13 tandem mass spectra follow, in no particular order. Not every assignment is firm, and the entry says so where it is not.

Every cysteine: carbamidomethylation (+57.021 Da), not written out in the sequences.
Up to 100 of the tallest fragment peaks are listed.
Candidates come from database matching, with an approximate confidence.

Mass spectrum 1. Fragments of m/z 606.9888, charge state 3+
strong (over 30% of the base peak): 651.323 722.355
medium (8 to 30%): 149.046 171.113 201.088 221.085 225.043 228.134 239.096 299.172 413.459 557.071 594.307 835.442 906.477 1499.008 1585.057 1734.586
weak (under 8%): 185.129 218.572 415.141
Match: GGLAVALAEMAIAGNTGFR (0.90)
Modified residues: none | Molecular formula: C79H131N23O24S | Share of listed intensity explained: 71% | Bond coverage: 7 of 18 | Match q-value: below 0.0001 | Source protein: Phosphoribosylformylglycinamidine synthase subunit PurL (purL, A0A060HNR8) | Organism: Nitrososphaera viennensis
Fragment ions: 594.307 [y_5+], 651.323 [y_6+], 722.355 [y_7+], 835.442 [y_8+], 906.477 [y_9+], 228.134 [b_3+], 299.172 [b_4+], 171.113 [int. GL], 185.129 [int. LA], 201.088 [int. AE]

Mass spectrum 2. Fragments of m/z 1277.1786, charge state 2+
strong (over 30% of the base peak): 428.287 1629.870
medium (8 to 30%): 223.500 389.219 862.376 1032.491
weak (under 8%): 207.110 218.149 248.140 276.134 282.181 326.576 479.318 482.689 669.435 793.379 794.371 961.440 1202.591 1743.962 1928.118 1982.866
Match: QFIYTSALPDYLCAAAVAAVPLAK (0.90)
Modified residues: only the fixed ones | Molecular formula: C119H185N27O33S | Share of listed intensity explained: 74% | Bond coverage: 6 of 23 | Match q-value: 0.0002 | Source protein: 8-amino-7-oxononanoate synthase (bioF, A0A060HD66) | Organism: Nitrososphaera viennensis
Fragment ions: 218.149 [y_2+], 428.287 [y_4+], 669.435 [y_7+], 1629.870 [y_16+], 276.134 [b_2+], 389.219 [b_3+], 793.379 [b_7-H2O+], 794.371 [b_7-NH3+], 248.140 [a_2+], 282.181 [int. ALP]

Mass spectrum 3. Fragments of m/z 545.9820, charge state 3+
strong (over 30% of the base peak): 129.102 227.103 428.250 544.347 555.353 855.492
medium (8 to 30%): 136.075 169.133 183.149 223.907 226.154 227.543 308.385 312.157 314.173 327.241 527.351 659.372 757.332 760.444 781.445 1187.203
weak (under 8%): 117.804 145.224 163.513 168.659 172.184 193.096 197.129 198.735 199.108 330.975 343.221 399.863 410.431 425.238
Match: KVVDLPEPVDPKTAK (0.90)
Modified residues: none | Molecular formula: C74H126N18O23 | Share of listed intensity explained: 77% | Bond coverage: 5 of 14 | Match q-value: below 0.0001 | Source protein: Heat shock protein Hsp20 (hsp20-4, A0A060HNB5) | Organism: Nitrososphaera viennensis
Fragment ions: 544.347 [y_5+], 659.372 [y_6+], 855.492 [y_8+], 428.250 [y_8++], 327.241 [b_3+], 555.353 [b_5+], 781.445 [b_7+], 129.102 [y_1-H2O+], 425.238 [b_4-NH3+], 169.133 [int. PV-CO], 197.129 [int. PV], 199.108 [int. PE-CO], 226.154 [int. PK], 227.103 [int. PE], 312.157 [int. PVD], 314.173 [int. VVD]

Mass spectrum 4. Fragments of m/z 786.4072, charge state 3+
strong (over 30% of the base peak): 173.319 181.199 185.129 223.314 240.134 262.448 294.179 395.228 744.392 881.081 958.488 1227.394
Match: LAEKIVGRGDSSANSQSVYTFK (0.60)
Fragment ions: 294.179 [y_2+], 395.228 [y_3+], 744.392 [y_6+], 958.488 [y_18++], 185.129 [b_2+]

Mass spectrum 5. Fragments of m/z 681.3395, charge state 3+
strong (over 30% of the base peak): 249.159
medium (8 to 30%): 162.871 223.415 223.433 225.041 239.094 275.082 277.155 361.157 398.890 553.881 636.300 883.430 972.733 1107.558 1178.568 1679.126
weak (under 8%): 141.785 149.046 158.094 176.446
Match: LYNCTVIATAGNKDKMDK (0.60)
Fragment ions: 636.300 [y_5+], 1178.568 [y_11+], 883.430 [y_16++], 277.155 [b_2+], 1107.558 [b_10+], 249.159 [a_2+], 275.082 [int. NC]

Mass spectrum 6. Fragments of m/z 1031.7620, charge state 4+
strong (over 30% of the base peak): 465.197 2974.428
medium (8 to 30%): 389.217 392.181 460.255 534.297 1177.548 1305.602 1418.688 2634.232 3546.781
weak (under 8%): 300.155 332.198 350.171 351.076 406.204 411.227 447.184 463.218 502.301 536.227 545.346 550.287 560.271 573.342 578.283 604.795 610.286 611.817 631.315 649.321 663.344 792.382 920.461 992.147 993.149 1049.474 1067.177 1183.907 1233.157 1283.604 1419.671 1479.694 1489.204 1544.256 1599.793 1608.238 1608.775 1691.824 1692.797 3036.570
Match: SVYDIAFLQLPELAKDSVEWQCIIQQEQEEKSSGR (0.90)
Modified residues: only the fixed ones | Molecular formula: C181H283N47O61S | Share of listed intensity explained: 80% | Bond coverage: 15 of 34 | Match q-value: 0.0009 | Source protein: Uncharacterized protein (NVIE_029680, A0A060HV05) | Organism: Nitrososphaera viennensis
Fragment ions: 406.204 [y_4+], 534.297 [y_5+], 663.344 [y_6+], 792.382 [y_7+], 1049.474 [y_9+], 1177.548 [y_10+], 1305.602 [y_11+], 1418.688 [y_12+], 1691.824 [y_14+], 2974.428 [y_25+], 992.147 [y_25+++], 1544.256 [y_26++], 3546.781 [y_30+], 350.171 [b_3+], 465.197 [b_4+], 578.283 [b_5+], 649.321 [b_6+], 1599.793 [y_27-NH3++], 447.184 [b_4-H2O+], 560.271 [b_5-H2O+], 631.315 [b_6-H2O+], 550.287 [a_5+], 300.155 [int. DIA], 332.198 [int. IAF], 389.217 [int. FLQ], 392.181 [int. YDI], 411.227 [int. PELA], 460.255 [int. AFLQ], 463.218 [int. YDIA], 502.301 [int. FLQL]

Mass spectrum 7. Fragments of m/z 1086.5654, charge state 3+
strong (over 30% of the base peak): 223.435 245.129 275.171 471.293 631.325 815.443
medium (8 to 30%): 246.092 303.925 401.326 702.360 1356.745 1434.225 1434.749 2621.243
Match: FPFPLGNVLGGGAHAGPGTPDIQEILACPVGAK (0.60)
Fragment ions: 275.171 [y_3+], 471.293 [y_5+], 631.325 [y_6+], 702.360 [y_7+], 815.443 [y_8+], 245.129 [b_2+], 1434.225 [b_29-NH3++]

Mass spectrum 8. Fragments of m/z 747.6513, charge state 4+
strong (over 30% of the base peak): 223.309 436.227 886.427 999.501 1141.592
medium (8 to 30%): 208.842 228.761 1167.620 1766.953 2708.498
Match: IVSREADDLAAIVVNAALSVAEKTDGGFR (0.60)
Fragment ions: 436.227 [y_4+], 886.427 [b_8+], 999.501 [b_9+], 1141.592 [b_11+]

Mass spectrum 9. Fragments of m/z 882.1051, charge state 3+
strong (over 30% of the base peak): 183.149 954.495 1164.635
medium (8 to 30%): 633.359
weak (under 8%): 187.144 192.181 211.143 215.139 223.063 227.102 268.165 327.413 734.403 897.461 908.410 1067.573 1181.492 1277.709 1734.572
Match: TLELCATYGDGWIPIGYTPELFK (0.90)
Modified residues: only the fixed ones | Molecular formula: C124H182N26O36S | Share of listed intensity explained: 94% | Bond coverage: 9 of 22 | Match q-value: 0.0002 | Source protein: Luciferase-like monooxygenase family protein (NVIE_015060, A0A060HKE5) | Organism: Nitrososphaera viennensis
Fragment ions: 633.359 [y_5+], 734.403 [y_6+], 897.461 [y_7+], 954.495 [y_8+], 1067.573 [y_9+], 1164.635 [y_10+], 1277.709 [y_11+], 215.139 [b_2+], 1181.492 [b_11+], 187.144 [a_2+], 183.149 [int. IP-CO], 211.143 [int. IP], 227.102 [int. PE], 268.165 [int. PIG]

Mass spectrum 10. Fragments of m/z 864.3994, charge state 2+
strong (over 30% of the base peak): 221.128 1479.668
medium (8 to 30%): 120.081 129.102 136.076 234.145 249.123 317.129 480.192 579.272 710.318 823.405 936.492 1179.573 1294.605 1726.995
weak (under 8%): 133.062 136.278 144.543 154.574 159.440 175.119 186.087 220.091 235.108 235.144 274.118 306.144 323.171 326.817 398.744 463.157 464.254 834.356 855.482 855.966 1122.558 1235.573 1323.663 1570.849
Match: TFGQDGGELLMDMVSK (0.99)
Modified residues: none | Molecular formula: C73H118N18O26S2 | Share of listed intensity explained: 72% | Bond coverage: 11 of 15 | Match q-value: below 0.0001 | Source protein: Uncharacterized protein (NVIE_026400, A0A060HK79) | Organism: Nitrososphaera viennensis
Fragment ions: 234.145 [y_2+], 464.254 [y_4+], 579.272 [y_5+], 710.318 [y_6+], 823.405 [y_7+], 936.492 [y_8+], 1122.558 [y_10+], 1179.573 [y_11+], 1294.605 [y_12+], 1479.668 [y_14+], 249.123 [b_2+], 306.144 [b_3+], 129.102 [y_1-H2O+], 221.128 [a_2+], 186.087 [int. GQ], 120.081 [immonium F]

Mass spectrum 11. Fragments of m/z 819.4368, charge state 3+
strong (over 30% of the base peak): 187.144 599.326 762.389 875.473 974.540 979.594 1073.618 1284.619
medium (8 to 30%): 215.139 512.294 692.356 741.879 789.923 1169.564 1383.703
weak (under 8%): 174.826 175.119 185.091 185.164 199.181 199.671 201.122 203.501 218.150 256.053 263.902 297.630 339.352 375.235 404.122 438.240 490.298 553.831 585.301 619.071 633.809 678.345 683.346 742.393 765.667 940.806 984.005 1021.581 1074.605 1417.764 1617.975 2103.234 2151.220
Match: TIKFHGQEVEDVVVLYSHTVR (0.99)
Modified residues: none | Molecular formula: C111H174N30O33 | Share of listed intensity explained: 68% | Bond coverage: 12 of 20 | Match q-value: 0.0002 | Source protein: Uncharacterized protein (NVIE_024610, A0A060HJI5) | Organism: Nitrososphaera viennensis
Fragment ions: 175.119 [y_1+], 375.235 [y_3+], 512.294 [y_4+], 599.326 [y_5+], 762.389 [y_6+], 875.473 [y_7+], 438.240 [y_7++], 974.540 [y_8+], 1073.618 [y_9+], 984.005 [y_17++], 215.139 [b_2+], 490.298 [b_4+], 585.301 [b_10++], 1284.619 [b_11+], 1383.703 [b_12+], 741.879 [b_13++], 633.809 [b_11-H2O++], 683.346 [b_12-H2O++], 187.144 [a_2+], 201.122 [int. TV]

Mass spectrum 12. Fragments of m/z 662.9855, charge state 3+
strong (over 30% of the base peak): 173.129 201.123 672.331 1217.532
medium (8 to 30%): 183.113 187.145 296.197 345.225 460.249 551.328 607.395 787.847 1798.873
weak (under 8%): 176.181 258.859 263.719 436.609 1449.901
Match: VTLVYGHGTEEEPDDVAR (0.90)
Modified residues: none | Molecular formula: C85H131N23O32 | Share of listed intensity explained: 80% | Bond coverage: 6 of 17 | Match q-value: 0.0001 | Source protein: Coenzyme A biosynthesis bifunctional protein CoaBC (coaBC, A0A060HIT2) | Organism: Nitrososphaera viennensis
Fragment ions: 345.225 [y_3+], 460.249 [y_4+], 672.331 [y_6+], 1217.532 [y_11+], 787.847 [y_14++], 201.123 [b_2+], 183.113 [b_2-H2O+], 296.197 [b_3-H2O+], 173.129 [a_2+]

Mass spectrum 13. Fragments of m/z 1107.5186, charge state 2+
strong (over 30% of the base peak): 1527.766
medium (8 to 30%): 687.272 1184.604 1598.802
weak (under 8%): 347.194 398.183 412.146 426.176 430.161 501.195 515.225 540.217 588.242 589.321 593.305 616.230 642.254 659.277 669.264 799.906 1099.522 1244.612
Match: GDEGAWAPSVNNDQALEIAEK (0.90)
Modified residues: none | Molecular formula: C94H144N26O36 | Share of listed intensity explained: 86% | Bond coverage: 6 of 20 | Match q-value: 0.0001 | Source protein: Enolase (eno, A0A060HIS3) | Organism: Nitrososphaera viennensis
Fragment ions: 347.194 [y_3+], 589.321 [y_5+], 1244.612 [y_11+], 1527.766 [y_14+], 1598.802 [y_15+], 799.906 [y_15++], 430.161 [b_5+], 616.230 [b_6+], 687.272 [b_7+], 412.146 [b_5-H2O+], 669.264 [b_7-H2O+], 588.242 [a_6+], 659.277 [a_7+]

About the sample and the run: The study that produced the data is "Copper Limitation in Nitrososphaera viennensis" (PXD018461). The analysed material came from Nitrososphaera viennensis EN76. Proteins were cut into peptides with trypsin. The peptides were measured on Q Exactive Plus. Fragment m/z values are singly charged equivalents where a charge could be assigned, and as recorded otherwise.